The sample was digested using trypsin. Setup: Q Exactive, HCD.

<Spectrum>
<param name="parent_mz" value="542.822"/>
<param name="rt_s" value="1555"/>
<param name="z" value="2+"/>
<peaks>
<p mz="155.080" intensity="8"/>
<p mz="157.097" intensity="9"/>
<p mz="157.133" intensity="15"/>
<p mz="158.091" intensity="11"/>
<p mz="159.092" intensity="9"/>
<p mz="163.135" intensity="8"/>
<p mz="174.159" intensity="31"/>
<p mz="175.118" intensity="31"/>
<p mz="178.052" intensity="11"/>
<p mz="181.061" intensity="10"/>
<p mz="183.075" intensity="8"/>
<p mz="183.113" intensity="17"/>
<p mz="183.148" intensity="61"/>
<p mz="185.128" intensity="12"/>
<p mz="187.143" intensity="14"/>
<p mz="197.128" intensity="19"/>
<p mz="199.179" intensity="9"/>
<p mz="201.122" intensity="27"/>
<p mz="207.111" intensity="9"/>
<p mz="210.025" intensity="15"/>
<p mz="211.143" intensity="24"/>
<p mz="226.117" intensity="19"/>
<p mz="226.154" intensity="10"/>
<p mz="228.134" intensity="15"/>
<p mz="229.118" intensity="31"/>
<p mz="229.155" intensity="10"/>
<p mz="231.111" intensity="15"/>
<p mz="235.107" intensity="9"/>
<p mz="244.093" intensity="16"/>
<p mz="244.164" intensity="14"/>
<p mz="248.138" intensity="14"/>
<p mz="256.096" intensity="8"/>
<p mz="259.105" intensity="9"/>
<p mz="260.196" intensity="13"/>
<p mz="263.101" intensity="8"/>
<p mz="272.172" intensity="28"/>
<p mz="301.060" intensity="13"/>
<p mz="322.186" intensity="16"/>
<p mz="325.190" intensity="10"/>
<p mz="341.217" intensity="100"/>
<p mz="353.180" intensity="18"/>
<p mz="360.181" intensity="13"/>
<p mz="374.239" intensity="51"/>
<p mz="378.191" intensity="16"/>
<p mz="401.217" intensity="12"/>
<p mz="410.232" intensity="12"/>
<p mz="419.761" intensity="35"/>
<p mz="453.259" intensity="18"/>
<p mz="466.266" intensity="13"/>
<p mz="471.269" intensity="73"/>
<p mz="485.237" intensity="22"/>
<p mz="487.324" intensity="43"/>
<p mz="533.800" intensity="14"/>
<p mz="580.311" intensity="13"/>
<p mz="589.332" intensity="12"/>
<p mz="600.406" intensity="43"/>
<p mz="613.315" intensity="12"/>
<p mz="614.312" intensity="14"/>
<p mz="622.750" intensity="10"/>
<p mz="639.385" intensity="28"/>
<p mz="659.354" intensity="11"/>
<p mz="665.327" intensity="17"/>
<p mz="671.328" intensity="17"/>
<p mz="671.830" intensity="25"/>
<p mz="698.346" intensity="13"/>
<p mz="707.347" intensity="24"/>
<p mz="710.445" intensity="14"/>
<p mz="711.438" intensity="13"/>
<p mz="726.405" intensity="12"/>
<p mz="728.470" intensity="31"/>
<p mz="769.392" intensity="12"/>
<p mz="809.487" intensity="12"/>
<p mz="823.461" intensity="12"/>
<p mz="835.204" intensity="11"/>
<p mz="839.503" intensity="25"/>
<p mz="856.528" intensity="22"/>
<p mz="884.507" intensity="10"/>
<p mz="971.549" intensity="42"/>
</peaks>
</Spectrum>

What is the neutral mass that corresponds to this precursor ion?
1083.629 Da = 2 × (m/z − 1.00728).

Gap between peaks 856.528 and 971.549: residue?
They sit 115.021 apart, and that matches aspartate (D) (residue mass 115.027).

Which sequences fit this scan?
{"LDQQLINLK": "99%"}

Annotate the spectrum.
ion	m/z
y2 +LK	260.196
y3 +N	374.239
y4 +I	487.324
y4^2+	244.164
y5 +L	600.406
y6 +Q	728.470
y7 +Q	856.528
y8 +D	971.549
b2 +LD	229.118
b4 +QQ	485.237
y6-17	711.438
y7-17	839.503
b5-18	580.311
a2	201.122
int LIN	341.217

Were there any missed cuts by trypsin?
No missed cleavages.

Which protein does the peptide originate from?
Acetyl-CoA carboxylase 1-like isoform X1 (LOC104245666, A0A1U7Y923, Nicotiana sylvestris), residues 2112 to 2120 (not unique: other genes encoding it, 6).